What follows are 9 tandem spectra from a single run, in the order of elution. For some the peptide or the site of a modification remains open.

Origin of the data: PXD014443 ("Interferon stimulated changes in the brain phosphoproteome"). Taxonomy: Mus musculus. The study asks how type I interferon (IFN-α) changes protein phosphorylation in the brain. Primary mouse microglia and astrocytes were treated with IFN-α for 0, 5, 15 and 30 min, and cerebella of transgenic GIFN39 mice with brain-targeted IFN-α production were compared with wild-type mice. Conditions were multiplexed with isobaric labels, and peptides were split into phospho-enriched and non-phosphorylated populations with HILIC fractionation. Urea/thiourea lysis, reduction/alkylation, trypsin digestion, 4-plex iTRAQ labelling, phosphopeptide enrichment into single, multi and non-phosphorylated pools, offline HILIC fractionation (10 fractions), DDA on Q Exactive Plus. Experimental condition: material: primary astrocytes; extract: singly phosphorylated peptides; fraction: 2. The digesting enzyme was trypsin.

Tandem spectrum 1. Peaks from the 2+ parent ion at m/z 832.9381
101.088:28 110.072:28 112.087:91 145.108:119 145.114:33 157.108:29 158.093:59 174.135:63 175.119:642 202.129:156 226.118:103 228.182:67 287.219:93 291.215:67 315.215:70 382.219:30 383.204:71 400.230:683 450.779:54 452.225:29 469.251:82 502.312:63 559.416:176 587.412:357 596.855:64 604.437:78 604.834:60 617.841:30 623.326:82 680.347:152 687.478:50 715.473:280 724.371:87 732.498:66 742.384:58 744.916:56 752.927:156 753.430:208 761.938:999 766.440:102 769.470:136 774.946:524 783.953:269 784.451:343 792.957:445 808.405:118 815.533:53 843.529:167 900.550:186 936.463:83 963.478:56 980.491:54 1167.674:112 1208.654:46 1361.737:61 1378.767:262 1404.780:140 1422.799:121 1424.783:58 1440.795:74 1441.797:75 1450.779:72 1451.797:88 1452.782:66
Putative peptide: [+144.1021]-GIK[+144.1021]QQGPTS[+79.9663]PQR
Posterior probability: 98%
Peak labels:
- 112.087: immonium R-NH3
- 145.108: cleaved tag
- 157.108: y1-H2O
- 158.093: y1-NH3
- 174.135: a1
- 175.119: y1
- 202.129: b1
- 287.219: a2
- 315.215: b2
- 382.219: y3-H2O
- 383.204: y3-NH3
- 400.230: y3
- 450.779: b6++
- 469.251: y4-H3PO4
- 559.416: a3
- 587.412: b3
- 687.478: a4
- 715.473: b4
- 724.371: y7-H3PO4
- 783.953: precursor-H3PO4++
- 784.451: precursor-H3PO4++ 13C
- 815.533: a5
- 843.529: b5
- 900.550: b6
- 980.491: y9-H3PO4
- 1167.674: b9-H3PO4

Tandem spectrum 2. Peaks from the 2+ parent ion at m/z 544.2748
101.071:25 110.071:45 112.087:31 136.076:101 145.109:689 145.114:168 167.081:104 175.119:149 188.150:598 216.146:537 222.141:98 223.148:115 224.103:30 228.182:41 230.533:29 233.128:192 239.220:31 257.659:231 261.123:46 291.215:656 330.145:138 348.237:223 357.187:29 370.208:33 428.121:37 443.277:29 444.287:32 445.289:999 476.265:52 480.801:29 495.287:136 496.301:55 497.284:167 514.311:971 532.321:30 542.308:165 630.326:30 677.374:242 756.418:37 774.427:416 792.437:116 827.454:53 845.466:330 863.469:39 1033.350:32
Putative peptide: [+144.1021]-APYS[+79.9663]PGK[+144.1021]
Posterior probability: 99%
Peak labels:
- 136.076: immonium Y
- 145.109: cleaved tag
- 188.150: a1
- 216.146: b1
- 233.128: int PY-CO
- 257.659: y4-H3PO4++
- 261.123: int PY
- 291.215: y1
- 348.237: y2
- 428.121: int PYS[+79.9663]
- 445.289: y3
- 476.265: b3
- 495.287: precursor-H3PO4++
- 514.311: y4-H3PO4
- 677.374: y5-H3PO4
- 774.427: y6-H3PO4

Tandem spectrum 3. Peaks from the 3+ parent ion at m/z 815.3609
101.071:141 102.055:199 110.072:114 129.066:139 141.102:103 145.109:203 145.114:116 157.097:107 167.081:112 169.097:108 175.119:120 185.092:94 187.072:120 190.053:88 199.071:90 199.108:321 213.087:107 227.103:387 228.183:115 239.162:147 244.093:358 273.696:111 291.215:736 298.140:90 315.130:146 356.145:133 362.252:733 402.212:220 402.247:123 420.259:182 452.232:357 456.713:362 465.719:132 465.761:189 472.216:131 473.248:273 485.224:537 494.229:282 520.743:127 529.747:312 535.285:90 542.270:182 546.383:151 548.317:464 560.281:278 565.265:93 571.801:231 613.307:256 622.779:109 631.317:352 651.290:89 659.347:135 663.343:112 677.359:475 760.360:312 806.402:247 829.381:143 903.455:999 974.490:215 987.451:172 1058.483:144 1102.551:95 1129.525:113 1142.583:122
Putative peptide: [+144.1021]-AGEASAES[+79.9663]TGAADGAAPEEGEAK[+144.1021]
Posterior probability: 85%
Competing matches: [+144.1021]-AGEASAEST[+79.9663]GAADGAAPEEGEAK[+144.1021] (confidence 15%)
The peaks do not settle the modification site.
Peak labels under the best match:
- 101.071: int GA-CO
- 102.055: immonium E
- 129.066: int GA
- 141.102: int AP-CO
- 145.109: cleaved tag
- 169.097: int AP
- 187.072: int GE
- 199.108: int PE-CO
- 227.103: int PE
- 244.093: int ADG
- 291.215: y1
- 298.140: int APE
- 315.130: int GAAD
- 356.145: int PEE
- 362.252: y2
- 402.212: b3
- 452.232: y7++
- 473.248: b4
- 542.270: b5-H2O
- 548.317: y4
- 560.281: b5
- 613.307: b6-H2O
- 631.317: b6
- 659.347: y5-H2O
- 677.359: y5
- 760.360: b7
- 806.402: y6
- 829.381: b8-H3PO4
- 903.455: y7
- 974.490: y8
- 987.451: b10-H3PO4
- 1058.483: b11-H3PO4
- 1102.551: y10
- 1129.525: b12-H3PO4

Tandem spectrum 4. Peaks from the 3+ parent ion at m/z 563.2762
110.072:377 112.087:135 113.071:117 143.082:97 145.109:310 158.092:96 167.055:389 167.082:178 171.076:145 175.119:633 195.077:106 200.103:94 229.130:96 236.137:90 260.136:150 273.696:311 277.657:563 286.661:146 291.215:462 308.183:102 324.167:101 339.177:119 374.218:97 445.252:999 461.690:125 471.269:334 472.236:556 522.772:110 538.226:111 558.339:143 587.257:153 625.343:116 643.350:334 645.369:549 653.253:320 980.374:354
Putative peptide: [+42.0106]-SS[+79.9663]K[+144.1021]TASTNSIAQAR
Posterior probability: 50%
Competing matches: [+42.0106]-S[+79.9663]SK[+144.1021]TASTNSIAQAR (confidence 40%); [+42.0106]-SSK[+144.1021]T[+79.9663]ASTNSIAQAR (confidence 10%)
The peaks do not settle the modification site.
Peak labels under the best match:
- 112.087: immonium R-NH3
- 145.109: cleaved tag
- 158.092: y1-NH3
- 175.119: y1
- 229.130: y2-NH3
- 236.137: b3-H3PO4++
- 286.661: b4-H3PO4++
- 374.218: y3
- 445.252: y4
- 471.269: b3-H3PO4
- 558.339: y5
- 643.350: b5-H3PO4
- 645.369: y6

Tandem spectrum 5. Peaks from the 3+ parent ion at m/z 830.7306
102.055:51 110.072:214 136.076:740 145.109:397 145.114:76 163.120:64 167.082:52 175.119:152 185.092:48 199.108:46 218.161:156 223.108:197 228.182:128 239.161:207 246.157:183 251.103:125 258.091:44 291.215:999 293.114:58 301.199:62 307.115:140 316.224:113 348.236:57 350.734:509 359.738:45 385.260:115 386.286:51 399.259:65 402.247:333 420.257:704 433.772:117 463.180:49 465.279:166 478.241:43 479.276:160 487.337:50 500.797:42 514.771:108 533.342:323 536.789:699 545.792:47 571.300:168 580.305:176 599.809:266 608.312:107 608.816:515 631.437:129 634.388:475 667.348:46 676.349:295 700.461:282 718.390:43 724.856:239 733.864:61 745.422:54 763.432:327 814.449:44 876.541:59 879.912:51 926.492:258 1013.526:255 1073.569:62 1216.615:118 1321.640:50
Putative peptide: [+144.1021]-TIK[+144.1021]S[+79.9663]PC[+57.0215]DSGYSYETIEK[+144.1021]
Posterior probability: 99%
Peak labels:
- 102.055: immonium E
- 136.076: immonium Y
- 145.109: cleaved tag
- 218.161: a1
- 223.108: int YS-CO
- 246.157: b1
- 251.103: int YS
- 258.091: int PC[+57.0215]
- 291.215: y1
- 293.114: int YE
- 316.224: b3++
- 350.734: b4-H3PO4++
- 386.286: int IK[+144.1021]
- 399.259: b5-H3PO4++
- 402.247: y2-H2O
- 420.257: y2
- 479.276: b6-H3PO4++
- 533.342: y3
- 536.789: b7-H3PO4++
- 580.305: b8-H3PO4++
- 608.816: b9-H3PO4++
- 631.437: b3
- 634.388: y4
- 700.461: b4-H3PO4
- 733.864: b11-H3PO4++
- 745.422: y5-H2O
- 763.432: y5
- 879.912: b13-H3PO4++
- 926.492: y6
- 1013.526: y7
- 1216.615: b9-H3PO4

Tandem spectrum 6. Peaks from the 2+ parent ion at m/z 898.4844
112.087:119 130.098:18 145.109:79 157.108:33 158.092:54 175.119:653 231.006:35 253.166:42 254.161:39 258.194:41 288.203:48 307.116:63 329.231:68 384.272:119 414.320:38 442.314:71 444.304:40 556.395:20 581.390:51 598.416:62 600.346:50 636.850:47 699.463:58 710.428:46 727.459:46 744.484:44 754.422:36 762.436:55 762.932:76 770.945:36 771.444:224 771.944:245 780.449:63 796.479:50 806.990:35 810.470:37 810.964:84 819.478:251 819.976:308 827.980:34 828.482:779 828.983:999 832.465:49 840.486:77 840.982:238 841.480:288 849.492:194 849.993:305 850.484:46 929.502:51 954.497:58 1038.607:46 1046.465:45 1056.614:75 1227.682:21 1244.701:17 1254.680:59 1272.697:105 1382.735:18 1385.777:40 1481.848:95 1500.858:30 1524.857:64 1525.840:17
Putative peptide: [+144.1021]-LAIRESIES[+79.9663]EIRR
Posterior probability: 75%
Competing matches: [+144.1021]-LAIRES[+79.9663]IESEIRR (confidence 20%)
The peaks do not settle the modification site.
Peak labels under the best match:
- 112.087: immonium R-NH3
- 145.109: cleaved tag
- 157.108: y1-H2O
- 158.092: y1-NH3
- 175.119: y1
- 258.194: b1
- 329.231: b2
- 414.320: a3
- 442.314: b3
- 444.304: y3
- 581.390: b4-NH3
- 598.416: b4
- 699.463: a5
- 710.428: b5-NH3
- 727.459: b5
- 762.436: b12-H3PO4++
- 762.932: b12-H3PO4++ 13C
- 796.479: b6-H2O
- 849.492: precursor-H3PO4++
- 849.993: precursor-H3PO4++ 13C
- 1038.607: b8-H2O
- 1056.614: b8
- 1254.680: b10-H3PO4

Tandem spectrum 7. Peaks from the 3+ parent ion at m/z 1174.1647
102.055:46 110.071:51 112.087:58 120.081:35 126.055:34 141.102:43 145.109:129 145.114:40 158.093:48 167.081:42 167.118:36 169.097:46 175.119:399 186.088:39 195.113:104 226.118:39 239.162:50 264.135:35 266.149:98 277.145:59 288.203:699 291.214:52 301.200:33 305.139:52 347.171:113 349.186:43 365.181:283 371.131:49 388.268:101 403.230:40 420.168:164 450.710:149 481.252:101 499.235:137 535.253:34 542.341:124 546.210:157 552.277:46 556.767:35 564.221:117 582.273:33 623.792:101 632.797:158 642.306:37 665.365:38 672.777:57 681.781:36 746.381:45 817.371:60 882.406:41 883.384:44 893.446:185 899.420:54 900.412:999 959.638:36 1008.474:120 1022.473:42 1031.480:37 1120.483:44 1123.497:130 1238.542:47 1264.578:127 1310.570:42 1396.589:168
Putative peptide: [+144.1021]-C[+57.0215]DGSPRT[+79.9663]PPST[+79.9663]PPATANLSADDDFQNTDLR
Posterior probability: 65%
Competing matches: [+144.1021]-C[+57.0215]DGSPRT[+79.9663]PPS[+79.9663]TPPATANLSADDDFQNTDLR (confidence 25%)
The peaks do not settle the modification site.
Peak labels under the best match:
- 112.087: immonium R-NH3
- 120.081: immonium F
- 141.102: int PA-CO
- 145.109: cleaved tag
- 158.093: y1-NH3
- 167.118: int PP-CO
- 169.097: int PA
- 175.119: y1
- 186.088: int AN
- 195.113: int PP
- 266.149: int PPA
- 277.145: a1
- 288.203: y2
- 305.139: b1
- 365.181: y6-NH3++
- 403.230: y3
- 420.168: b2
- 450.710: b7-H3PO4++
- 499.235: b8-H3PO4++
- 546.210: b4-H2O
- 552.277: int PPATAN
- 564.221: b4
- 681.781: b11-H3PO4++
- 746.381: y6
- 817.371: b6
- 893.446: y7
- 900.412: b7-H3PO4
- 1008.474: y8
- 1022.473: y19-NH3++
- 1123.497: y9
- 1396.589: y12

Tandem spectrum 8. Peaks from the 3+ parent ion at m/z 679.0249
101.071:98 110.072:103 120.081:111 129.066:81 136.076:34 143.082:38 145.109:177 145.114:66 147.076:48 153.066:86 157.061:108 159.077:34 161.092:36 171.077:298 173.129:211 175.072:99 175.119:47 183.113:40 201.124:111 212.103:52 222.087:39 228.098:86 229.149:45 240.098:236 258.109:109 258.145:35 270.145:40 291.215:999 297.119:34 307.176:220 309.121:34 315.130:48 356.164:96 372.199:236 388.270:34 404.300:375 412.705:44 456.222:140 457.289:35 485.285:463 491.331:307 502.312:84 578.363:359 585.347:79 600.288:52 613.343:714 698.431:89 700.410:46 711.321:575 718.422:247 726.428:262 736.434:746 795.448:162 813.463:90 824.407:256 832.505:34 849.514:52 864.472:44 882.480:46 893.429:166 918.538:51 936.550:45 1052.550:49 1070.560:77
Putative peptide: [+144.1021]-TGS[+79.9663]LQLSSTSIGTSSLK[+144.1021]
Posterior probability: 85%
Competing matches: [+144.1021]-T[+79.9663]GSLQLSSTSIGTSSLK[+144.1021] (confidence 10%)
The peaks do not settle the modification site.
Peak labels under the best match:
- 101.071: immonium Q
- 145.109: cleaved tag
- 147.076: int SS-CO
- 157.061: int SS-H2O
- 159.077: int GT
- 173.129: int LS-CO
- 175.072: int SS
- 183.113: int LS-H2O
- 201.124: int LS
- 258.145: int SIG
- 291.215: y1
- 372.199: b3-H3PO4
- 404.300: y2
- 485.285: b4-H3PO4
- 491.331: y3
- 578.363: y4
- 613.343: b5-H3PO4
- 711.321: b5
- 718.422: y6-H2O
- 726.428: b6-H3PO4
- 736.434: y6
- 813.463: b7-H3PO4
- 824.407: b6
- 849.514: y7
- 893.429: b7-H2O
- 918.538: y8-H2O
- 936.550: y8

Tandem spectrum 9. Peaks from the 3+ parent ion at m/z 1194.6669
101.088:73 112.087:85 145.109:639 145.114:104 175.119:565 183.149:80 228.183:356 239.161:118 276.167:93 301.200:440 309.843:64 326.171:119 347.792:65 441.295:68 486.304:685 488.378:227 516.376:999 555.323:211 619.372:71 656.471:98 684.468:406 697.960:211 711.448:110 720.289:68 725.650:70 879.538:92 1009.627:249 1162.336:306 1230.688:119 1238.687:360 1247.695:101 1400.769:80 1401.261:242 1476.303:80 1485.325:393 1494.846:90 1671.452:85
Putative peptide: [+144.1021]-VK[+144.1021]PAPLDIK[+144.1021]PLSEWEELQAPVRS[+79.9663]PITR
Posterior probability: 85%
Peak labels:
- 112.087: immonium R-NH3
- 145.109: cleaved tag
- 175.119: y1
- 276.167: y2
- 326.171: int PLD
- 441.295: int K[+144.1021]PA
- 486.304: y4
- 488.378: a2
- 516.376: b2
- 555.323: y5-H3PO4
- 656.471: a4
- 684.468: b4
- 697.960: b9++
- 711.448: int PLDIK[+144.1021]
- 1009.627: b7
- 1400.769: y23-H3PO4++
- 1401.261: y23-H3PO4++ 13C